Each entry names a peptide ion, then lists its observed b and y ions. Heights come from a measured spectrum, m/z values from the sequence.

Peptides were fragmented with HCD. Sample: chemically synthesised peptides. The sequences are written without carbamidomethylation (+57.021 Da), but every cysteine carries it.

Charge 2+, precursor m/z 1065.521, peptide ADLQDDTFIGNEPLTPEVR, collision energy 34
175.119	24	y1
187.071	3	b2
274.187	29	y2
300.155	9	b3
428.214	5	b4
500.283	72	y4
543.241	5	b5
601.330	19	y5
658.268	2	b6
714.414	3	y6
759.316	5	b7
811.467	68	y7
906.384	5	b8
940.510	11	y8
1019.468	2	b9
1054.553	13	y9
1076.490	2	b10
1111.574	100	y10
1224.658	35	y11
1371.727	25	y12
1472.774	9	y13
1587.801	7	y14
1702.828	9	y15

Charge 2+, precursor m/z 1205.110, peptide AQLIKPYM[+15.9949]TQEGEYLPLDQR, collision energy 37
175.119	6	y1
200.103	100	b2
303.178	76	y2
313.187	85	b3
418.204	3	y3
426.271	5	b4
531.289	1	y4
628.341	21	y5
651.419	2	b6
741.425	6	y6
904.489	7	y7
992.478	2	y16^2
1090.553	9	y9
1219.595	3	y10
1347.654	3	y11
1448.702	4	y12

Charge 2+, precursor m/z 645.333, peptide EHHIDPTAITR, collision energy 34
175.119	29	y1
267.109	33	b2
404.168	24	b3
460.288	3	y4
512.283	32	y9^2
580.812	6	y10^2
632.279	5	b5
658.388	100	y6
773.415	34	y7
886.499	34	y8
1023.558	27	y9

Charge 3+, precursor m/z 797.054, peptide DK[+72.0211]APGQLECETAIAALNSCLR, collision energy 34
175.119	19	y1
288.203	5	y2
316.150	69	b2
335.164	2	b6^2
387.187	100	b3
391.706	3	b7^2
456.227	7	b8^2
541.262	4	b5
669.320	23	b6
782.404	17	b7
804.379	2	y14^2
911.447	21	b8

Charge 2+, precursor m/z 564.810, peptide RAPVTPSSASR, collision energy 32
175.119	70	y1
228.146	41	b2
424.267	12	b4
451.241	20	y9^2
486.759	12	y10^2
525.314	45	b5
604.305	28	y6
705.353	22	y7
709.399	11	b7
796.431	26	b8
867.468	23	b9
901.474	100	y9
954.500	47	b10
972.511	96	y10

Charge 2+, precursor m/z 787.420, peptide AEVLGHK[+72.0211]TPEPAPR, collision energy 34
175.119	28	y1
201.087	57	b2
272.172	8	y2
300.155	50	b3
413.239	5	b4
440.262	90	y4
552.793	39	y9^2
581.304	28	y10^2
607.320	19	b6
637.846	24	y11^2
666.357	77	y6
687.380	16	y12^2
767.405	83	y7
807.436	24	b7
908.484	25	b8
967.521	96	y8
1104.580	31	y9
1134.579	16	b10
1161.601	100	y10
1274.685	26	y11
1302.669	7	b12
1373.754	11	y12

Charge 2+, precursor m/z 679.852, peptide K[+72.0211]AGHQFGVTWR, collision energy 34
175.119	53	y1
272.160	19	b2
329.182	15	b3
361.198	3	y2
462.246	25	y3
466.241	28	b4
515.765	28	y8^2
544.275	25	y9^2
579.794	22	y10^2
594.299	20	b5
618.336	47	y5
741.368	10	b6
765.404	81	y6
798.389	8	b7
893.463	100	y7
897.458	10	b8
998.505	4	b9
1030.522	21	y8
1087.543	61	y9
1158.580	24	y10

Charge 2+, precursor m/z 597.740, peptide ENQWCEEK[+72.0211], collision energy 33
219.134	100	y1
244.093	17	b2
348.177	19	y2
372.151	34	b3
477.219	1	y3
558.231	12	b4
637.250	2	y4

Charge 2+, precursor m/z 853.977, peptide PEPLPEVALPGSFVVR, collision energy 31
175.119	7	y1
227.103	78	b2
274.187	1	y2
324.155	30	b3
437.239	26	b4
520.324	1	y4
607.356	7	y5
635.861	25	y12^2
663.335	2	b6
664.378	2	y6
692.403	3	y13^2
740.930	4	y14^2
761.430	77	y7
833.440	3	b8
874.515	18	y8
945.552	33	y9
1044.620	16	y10
1173.663	7	y11
1270.715	100	y12
1383.799	3	y13
1480.852	13	y14